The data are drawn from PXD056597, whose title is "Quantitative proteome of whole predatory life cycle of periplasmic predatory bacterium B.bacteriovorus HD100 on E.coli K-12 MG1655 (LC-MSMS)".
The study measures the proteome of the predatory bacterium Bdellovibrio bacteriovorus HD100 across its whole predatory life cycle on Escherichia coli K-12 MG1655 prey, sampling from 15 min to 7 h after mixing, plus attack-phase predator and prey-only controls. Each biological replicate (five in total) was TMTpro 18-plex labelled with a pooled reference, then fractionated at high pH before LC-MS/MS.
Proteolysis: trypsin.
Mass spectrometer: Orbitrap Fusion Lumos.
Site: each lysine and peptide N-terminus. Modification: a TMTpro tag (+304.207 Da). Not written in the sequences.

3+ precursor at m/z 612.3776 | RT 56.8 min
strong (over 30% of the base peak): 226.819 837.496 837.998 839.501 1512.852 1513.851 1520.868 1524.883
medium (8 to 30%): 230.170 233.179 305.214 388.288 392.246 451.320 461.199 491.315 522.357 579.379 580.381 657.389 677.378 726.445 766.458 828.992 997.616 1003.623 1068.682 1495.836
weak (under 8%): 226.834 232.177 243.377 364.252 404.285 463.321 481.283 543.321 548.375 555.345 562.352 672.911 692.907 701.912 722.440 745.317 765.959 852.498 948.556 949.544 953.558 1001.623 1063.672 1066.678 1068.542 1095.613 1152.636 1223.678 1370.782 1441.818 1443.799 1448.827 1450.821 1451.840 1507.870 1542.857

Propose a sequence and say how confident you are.
SVADKFGAK
Estimated confidence: 99%

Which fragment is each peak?
451.320: y1
522.357: y2
579.379: y3
726.445: y4
672.911: y7++
722.440: y8++
392.246: b1
491.315: b2
562.352: b3
677.378: b4
555.345: b5++
657.389: b7++
692.907: b8++
364.252: a1
463.321: a2
305.214: intact tag